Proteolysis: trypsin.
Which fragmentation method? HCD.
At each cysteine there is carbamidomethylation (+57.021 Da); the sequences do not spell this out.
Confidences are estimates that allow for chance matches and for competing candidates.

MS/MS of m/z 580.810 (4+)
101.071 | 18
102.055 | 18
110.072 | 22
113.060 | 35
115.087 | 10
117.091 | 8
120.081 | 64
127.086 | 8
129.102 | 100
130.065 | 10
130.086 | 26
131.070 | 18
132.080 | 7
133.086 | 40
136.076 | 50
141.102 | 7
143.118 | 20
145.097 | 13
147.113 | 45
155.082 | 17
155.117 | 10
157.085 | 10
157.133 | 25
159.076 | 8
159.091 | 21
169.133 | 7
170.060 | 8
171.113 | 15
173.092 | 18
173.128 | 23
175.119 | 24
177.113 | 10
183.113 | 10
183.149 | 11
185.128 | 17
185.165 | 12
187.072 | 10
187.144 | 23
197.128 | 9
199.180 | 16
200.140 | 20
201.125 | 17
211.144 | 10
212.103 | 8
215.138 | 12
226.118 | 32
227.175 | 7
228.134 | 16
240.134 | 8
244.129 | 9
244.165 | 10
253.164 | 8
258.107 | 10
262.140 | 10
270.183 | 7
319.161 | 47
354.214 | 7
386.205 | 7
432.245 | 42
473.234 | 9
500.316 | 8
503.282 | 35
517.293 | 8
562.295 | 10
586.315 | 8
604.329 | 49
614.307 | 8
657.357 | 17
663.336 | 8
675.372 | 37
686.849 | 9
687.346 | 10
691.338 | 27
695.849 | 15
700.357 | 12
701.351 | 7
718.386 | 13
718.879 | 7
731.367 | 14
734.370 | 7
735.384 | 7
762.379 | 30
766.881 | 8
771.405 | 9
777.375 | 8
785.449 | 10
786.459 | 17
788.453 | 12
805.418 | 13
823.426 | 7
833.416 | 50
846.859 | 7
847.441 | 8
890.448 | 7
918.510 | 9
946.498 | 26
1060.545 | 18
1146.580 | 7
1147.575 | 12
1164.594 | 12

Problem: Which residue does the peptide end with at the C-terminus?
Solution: K, lysine.

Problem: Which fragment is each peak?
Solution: 147.113: y1 +K; 262.140: y2 +D; 319.161: y3 +G; 432.245: y4 +L; 503.282: y5 +A; 604.329: y6 +T; 675.372: y7 +A; 788.453: y8 +L; 562.295: b4; 691.338: b5 +E; 762.379: b6 +A; 833.416: b7 +A; 946.498: b8 +L; 1060.545: b9 +N; 1147.575: b10 +S; 695.849: b12^2 +KD; 731.367: b13^2 +A; 766.881: b14^2 +A; 823.426: b15^2 +L; 129.102: y1-H2O; 130.086: y1-NH3; 244.129: y2-H2O; 586.315: y6-H2O; 657.357: y7-H2O; 771.405: y16-NH3^2; 253.164: b2-NH3; 127.086: b2-NH3^2; 686.849: b12-H2O^2; 687.346: b12-NH3^2; 805.418: a7; 258.107: internal-DAA; 386.205: internal-ALNS; 102.055: imm(E); 136.076: imm(Y)

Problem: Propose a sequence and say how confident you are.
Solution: LREYEAALNSKDAALATALGDK
Match confidence: 0.99
Not ruled out: none found

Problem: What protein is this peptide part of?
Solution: Lamin-B1 (LMNB1, P20700), residues 135 to 156.